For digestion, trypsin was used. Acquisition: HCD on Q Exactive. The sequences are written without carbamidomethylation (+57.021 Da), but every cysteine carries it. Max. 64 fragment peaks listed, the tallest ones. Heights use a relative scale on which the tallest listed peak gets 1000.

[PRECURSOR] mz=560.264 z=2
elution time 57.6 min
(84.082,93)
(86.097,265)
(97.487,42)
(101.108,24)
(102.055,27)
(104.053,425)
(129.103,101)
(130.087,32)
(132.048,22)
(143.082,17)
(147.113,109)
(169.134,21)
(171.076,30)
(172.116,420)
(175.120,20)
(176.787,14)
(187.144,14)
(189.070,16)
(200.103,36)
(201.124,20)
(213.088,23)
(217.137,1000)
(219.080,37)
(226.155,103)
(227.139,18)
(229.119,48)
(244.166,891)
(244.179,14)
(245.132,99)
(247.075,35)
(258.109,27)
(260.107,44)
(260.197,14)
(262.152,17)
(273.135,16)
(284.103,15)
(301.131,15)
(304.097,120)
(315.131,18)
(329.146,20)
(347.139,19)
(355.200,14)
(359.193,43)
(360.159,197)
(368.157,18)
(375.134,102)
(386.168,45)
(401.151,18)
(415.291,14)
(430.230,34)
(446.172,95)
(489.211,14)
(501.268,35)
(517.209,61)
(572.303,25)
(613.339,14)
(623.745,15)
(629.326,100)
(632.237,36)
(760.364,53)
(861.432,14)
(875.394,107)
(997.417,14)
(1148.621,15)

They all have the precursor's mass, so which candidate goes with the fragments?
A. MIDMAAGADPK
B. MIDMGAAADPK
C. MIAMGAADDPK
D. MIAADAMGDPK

B
Series b and y, matched ions: 9 for A, 11 for B, 6 for C and 5 for D.

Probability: 0.99
Marked peaks: {"84.08": "K-NH3 immonium", "86.10": "L/I immonium", "101.11": "K immonium", "104.05": "M immonium", "129.10": "y1-H2O", "130.09": "y1-NH3", "143.08": "internal AA", "147.11": "y1", "189.07": "internal MG", "200.10": "internal GAA", "201.12": "internal ID-CO", "213.09": "internal DP", "217.14": "a2", "219.08": "internal DM-CO", "226.16": "y2-H2O", "227.14": "y2-NH3", "229.12": "internal ID", "244.17": "y2", "245.13": "b2", "247.08": "internal DM", "258.11": "internal AAD", "260.11": "internal MGA", "304.10": "internal DMG", "329.15": "internal AAAD", "359.19": "y3", "360.16": "b3", "375.13": "internal DMGA", "430.23": "y4", "501.27": "y5", "572.30": "y6", "629.33": "y7", "760.36": "y8", "875.39": "y9"}